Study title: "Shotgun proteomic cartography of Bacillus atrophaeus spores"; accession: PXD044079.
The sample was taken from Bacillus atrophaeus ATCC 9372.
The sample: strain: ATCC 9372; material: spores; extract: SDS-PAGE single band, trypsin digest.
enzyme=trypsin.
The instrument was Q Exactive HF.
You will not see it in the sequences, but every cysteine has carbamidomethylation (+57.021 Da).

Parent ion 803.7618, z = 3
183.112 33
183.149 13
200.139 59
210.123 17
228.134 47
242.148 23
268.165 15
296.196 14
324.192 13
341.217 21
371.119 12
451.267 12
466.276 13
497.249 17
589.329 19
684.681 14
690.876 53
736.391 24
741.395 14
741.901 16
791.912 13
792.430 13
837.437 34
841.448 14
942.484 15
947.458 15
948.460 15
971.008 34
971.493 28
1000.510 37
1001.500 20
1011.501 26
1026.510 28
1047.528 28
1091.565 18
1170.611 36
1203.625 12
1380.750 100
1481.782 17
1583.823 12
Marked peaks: 589.329 is y5, 736.391 is y6, 837.437 is y7, 1000.510 is y8, 1170.611 is y10, 1380.750 is y12, 690.876 is y12²⁺, 1481.782 is y13, 741.395 is y13²⁺, 791.912 is y14²⁺, 841.448 is y15²⁺, 942.484 is y17²⁺, 971.008 is y18²⁺, 1091.565 is y20²⁺, 228.134 is b2, 341.217 is b3, 1026.510 is y19-NH3²⁺, 210.123 is b2-H2O, 324.192 is b3-NH3, 451.267 is b4-H2O, 1011.501 is b10-H2O, 200.139 is a2, 242.148 is internal-IQ, 268.165 is internal-PLG, 741.901 is y13²⁺ 13C
ID: QVIQGSDVTTPLGLYTFGKQEK
Confidence: 0.99
Calculated monoisotopic mass: 2408.2587 Da | Mass error: +2.0 ppm | Explained intensity: 73% | Protein match: Transporter involved in surfactin self-resistance (BATR1942_00890, A0ABM5LTE9) | Observed mass: 2408.264 Da | Stretches of unproven order: Q1-V2, S6-D7, P11-L12, G13-L14, G18-K22